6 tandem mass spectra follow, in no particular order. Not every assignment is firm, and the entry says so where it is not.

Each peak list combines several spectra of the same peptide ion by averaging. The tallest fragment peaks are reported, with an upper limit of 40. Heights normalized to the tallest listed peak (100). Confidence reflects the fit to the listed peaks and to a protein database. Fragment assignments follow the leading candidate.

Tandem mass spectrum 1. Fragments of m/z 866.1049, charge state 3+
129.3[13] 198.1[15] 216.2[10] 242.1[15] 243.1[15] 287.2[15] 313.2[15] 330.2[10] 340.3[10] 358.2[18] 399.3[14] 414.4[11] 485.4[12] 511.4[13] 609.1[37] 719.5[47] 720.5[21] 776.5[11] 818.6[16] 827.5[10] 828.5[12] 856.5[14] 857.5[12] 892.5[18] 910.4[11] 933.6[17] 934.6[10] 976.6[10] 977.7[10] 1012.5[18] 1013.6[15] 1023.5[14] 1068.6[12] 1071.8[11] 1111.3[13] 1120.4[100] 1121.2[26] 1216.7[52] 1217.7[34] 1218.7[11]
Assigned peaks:
  198.1 b3-H2O
  216.2 b3
  242.1 y2-H2O
  243.1 y2-NH3 or y5(2+)
  287.2 b4
  330.2 a5
  340.3 y3-NH3 or b5-H2O
  358.2 b5
  414.4 y4
  485.4 y5
  609.1 y12(2+)
  719.5 y7
  720.5 y7 isotope
  818.6 y8
  933.6 y9
  934.6 y9 isotope
  1071.8 y22(2+)
  1120.4 y23(2+)
  1216.7 y12
  1217.7 y12 isotope
First choice: ASGAAPPDNSPAGSSLPSVDVPHAGPLK
Reliability: 0.90
Lower-ranked matches: none close

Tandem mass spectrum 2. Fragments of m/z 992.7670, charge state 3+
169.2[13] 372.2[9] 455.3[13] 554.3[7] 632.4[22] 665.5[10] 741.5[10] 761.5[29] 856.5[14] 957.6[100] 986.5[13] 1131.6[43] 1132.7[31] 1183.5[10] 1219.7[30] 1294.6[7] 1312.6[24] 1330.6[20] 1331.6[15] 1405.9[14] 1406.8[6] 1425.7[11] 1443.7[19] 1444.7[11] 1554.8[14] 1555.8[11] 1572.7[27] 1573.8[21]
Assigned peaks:
  372.2 y3-H2O
  632.4 y5
  761.5 y6
  957.6 y8
  986.5 b9
  1131.6 y10
  1132.7 y10 isotope
  1183.5 b11-H2O
  1312.6 b12-H2O
  1330.6 b12
  1331.6 b12 isotope
  1425.7 b13-H2O
  1443.7 b13
  1444.7 b13 isotope
  1554.8 b14-H2O
  1555.8 b14-H2O isotope
  1572.7 b14
  1573.8 b14 isotope
First choice: ETDEDSTAHQSEIEWSSSPVEELNEK
Reliability: 0.90
Lower-ranked matches: none close

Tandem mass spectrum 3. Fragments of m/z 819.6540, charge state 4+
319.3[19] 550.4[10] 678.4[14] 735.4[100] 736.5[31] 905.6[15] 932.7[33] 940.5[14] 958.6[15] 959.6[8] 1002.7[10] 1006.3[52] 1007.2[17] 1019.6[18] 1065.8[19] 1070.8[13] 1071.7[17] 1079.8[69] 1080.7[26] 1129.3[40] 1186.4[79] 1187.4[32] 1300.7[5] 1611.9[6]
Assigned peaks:
  319.3 y3
  678.4 y6
  735.4 y7
  736.5 y7 isotope
  905.6 y9
  932.7 b16(2+)
  940.5 b8-H2O
  958.6 b8
  959.6 b8 isotope
  1002.7 y18(2+)
  1006.3 b17(2+)
  1019.6 y10
  1070.8 b18-H2O(2+)
  1071.7 b9
  1079.8 b18(2+)
  1129.3 b19(2+)
  1186.4 b20(2+)
  1611.9 b14
First choice: DRPFFPPTINSPELHDFFVNVAGEMVGSR
Reliability: 0.90
Lower-ranked matches: none close

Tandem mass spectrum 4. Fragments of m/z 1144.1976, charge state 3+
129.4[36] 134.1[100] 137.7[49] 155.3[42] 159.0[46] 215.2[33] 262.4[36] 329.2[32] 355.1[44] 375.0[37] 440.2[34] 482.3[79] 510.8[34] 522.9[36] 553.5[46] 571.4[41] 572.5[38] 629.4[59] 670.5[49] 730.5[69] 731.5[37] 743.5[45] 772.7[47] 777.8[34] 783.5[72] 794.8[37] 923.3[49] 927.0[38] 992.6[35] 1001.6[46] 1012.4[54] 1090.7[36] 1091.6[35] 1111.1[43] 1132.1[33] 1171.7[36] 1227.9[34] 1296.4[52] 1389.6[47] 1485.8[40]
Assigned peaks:
  262.4 y2
  355.1 b4
  482.3 y4
  629.4 y5
  670.5 b7
  730.5 y6
  731.5 y6 isotope
  783.5 b8
  1090.7 y9
First choice: AALVADEIAEQAEFFSFGTN[Deamidated]DLTQMTFGYSR
Reliability: 0.40
Lower-ranked matches: AALVADEIAEQAEFFSFGTNDLTQ[Deamidated]MTFGYSR (confidence 0.25); AALVADEIAEQ[Deamidated]AEFFSFGTNDLTQMTFGYSR (confidence 0.25)

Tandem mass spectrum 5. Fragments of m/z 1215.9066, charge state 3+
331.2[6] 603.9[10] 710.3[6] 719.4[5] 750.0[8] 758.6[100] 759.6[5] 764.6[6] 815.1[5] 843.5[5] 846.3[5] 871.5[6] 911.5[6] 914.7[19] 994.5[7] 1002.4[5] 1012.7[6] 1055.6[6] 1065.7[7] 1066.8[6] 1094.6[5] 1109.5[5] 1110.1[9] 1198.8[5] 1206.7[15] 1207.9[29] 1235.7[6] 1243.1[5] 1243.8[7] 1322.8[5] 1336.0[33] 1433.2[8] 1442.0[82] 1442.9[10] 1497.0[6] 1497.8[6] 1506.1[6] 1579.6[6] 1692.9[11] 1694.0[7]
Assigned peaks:
  603.9 y11(2+)
  758.6 y14(2+) or b15(2+)
  764.6 b7
  815.1 y15(2+)
  914.7 y17(2+)
  1109.5 y21(2+)
  1198.8 y23-H2O(2+)
  1206.7 y11
  1207.9 y23(2+)
  1243.1 y24(2+)
  1336.0 y26(2+)
  1442.0 y28(2+)
  1506.1 y29(2+)
  1579.6 y30(2+)
First choice: ASTNDFQPDGQAPVSSTDAQLPPDAESGTVFSRPR
Reliability: 0.90
Lower-ranked matches: none close

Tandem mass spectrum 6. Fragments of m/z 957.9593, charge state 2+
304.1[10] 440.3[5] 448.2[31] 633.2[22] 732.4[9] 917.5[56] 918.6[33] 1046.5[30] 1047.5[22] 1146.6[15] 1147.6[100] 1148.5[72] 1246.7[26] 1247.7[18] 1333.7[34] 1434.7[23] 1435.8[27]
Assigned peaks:
  448.2 y4
  917.5 y9
  918.6 y9 isotope
  1046.5 y10
  1047.5 y10 isotope
  1147.6 y11
  1148.5 y11 isotope
  1246.7 y12
  1247.7 y12 isotope
  1333.7 y13
  1434.7 y14
First choice: EYGMTSVTEGIDAIATTR
Reliability: 0.90
Lower-ranked matches: none close

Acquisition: Sample: Zea mays. These are HCD spectra. Expect fragment mass errors of up to 0.5 m/z.